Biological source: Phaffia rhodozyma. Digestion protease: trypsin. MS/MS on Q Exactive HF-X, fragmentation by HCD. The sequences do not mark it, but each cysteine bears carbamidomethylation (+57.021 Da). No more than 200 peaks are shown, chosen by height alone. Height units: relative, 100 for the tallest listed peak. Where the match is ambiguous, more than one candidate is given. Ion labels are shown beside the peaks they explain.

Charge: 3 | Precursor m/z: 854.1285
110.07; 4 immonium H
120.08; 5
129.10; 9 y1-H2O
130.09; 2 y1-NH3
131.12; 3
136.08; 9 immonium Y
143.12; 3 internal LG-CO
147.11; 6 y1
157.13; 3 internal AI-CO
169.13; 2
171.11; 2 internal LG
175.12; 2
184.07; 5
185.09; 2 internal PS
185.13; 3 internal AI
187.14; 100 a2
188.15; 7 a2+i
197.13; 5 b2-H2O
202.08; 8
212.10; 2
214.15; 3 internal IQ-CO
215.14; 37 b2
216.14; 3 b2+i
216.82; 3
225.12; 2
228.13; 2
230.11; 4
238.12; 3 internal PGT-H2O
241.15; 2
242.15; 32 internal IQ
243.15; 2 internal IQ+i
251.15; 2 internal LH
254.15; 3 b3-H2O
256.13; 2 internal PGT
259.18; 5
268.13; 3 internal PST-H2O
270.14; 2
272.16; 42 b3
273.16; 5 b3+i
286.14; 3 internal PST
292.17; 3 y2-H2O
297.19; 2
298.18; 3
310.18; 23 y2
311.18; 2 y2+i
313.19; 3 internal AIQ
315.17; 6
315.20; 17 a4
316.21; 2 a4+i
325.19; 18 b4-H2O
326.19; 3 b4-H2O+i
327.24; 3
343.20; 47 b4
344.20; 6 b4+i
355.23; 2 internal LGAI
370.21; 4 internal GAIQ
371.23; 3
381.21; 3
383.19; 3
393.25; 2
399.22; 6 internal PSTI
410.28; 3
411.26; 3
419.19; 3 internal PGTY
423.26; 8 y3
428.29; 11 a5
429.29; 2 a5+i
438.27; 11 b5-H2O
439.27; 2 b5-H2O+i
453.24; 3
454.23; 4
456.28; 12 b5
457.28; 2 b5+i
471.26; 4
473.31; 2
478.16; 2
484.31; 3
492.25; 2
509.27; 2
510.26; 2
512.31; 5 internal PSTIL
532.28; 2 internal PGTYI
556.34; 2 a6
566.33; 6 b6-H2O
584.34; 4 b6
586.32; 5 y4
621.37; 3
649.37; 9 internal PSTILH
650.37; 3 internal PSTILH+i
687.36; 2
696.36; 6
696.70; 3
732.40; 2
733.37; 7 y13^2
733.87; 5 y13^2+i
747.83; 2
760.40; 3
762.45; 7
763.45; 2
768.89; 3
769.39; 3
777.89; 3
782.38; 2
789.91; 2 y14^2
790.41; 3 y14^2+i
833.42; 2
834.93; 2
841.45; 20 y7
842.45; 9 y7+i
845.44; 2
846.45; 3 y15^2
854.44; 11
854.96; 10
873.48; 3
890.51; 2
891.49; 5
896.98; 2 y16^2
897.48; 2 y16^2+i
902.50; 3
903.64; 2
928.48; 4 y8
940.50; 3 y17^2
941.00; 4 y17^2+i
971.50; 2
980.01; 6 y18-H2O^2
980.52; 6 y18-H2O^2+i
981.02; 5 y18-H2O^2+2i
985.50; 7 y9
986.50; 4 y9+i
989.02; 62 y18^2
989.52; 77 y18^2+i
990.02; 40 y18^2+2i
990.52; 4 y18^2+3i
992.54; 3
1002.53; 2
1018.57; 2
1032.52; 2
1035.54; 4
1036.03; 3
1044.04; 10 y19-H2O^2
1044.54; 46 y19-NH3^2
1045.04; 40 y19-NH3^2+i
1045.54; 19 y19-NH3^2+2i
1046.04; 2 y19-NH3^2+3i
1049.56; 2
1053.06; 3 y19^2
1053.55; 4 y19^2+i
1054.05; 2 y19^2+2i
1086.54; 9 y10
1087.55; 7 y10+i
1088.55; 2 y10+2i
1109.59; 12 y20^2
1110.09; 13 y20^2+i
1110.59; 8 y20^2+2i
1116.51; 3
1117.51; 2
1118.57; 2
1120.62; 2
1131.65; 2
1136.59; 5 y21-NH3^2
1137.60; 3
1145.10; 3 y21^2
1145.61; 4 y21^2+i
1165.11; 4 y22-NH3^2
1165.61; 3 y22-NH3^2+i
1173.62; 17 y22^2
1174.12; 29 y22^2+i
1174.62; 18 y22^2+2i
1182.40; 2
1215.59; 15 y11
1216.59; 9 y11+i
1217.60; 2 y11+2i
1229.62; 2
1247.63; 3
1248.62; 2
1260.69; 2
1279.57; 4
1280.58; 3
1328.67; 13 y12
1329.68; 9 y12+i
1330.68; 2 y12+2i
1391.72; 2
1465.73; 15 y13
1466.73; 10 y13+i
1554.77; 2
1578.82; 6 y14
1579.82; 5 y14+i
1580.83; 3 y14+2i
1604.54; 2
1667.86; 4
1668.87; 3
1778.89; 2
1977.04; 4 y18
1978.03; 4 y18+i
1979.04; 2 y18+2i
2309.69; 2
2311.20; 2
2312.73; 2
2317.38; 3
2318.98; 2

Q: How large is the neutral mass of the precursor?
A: First m/z − 1.00728, then × 3: 2559.364 Da.

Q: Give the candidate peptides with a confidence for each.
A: TLGAIQPSTILHLETGSPGTYIYK (99%)

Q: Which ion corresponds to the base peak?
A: What appears at m/z 187.14 is a2, namely the first 2 residues (TL), charge 1+, minus CO.

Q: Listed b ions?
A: b2, b3, b4, b5 and b6.

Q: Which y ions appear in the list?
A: y1, y2, y3, y4, y7, y8, y9, y10, y11, y12, y13, y14, y15, y16, y17, y18, y19, y20, y21 and y22.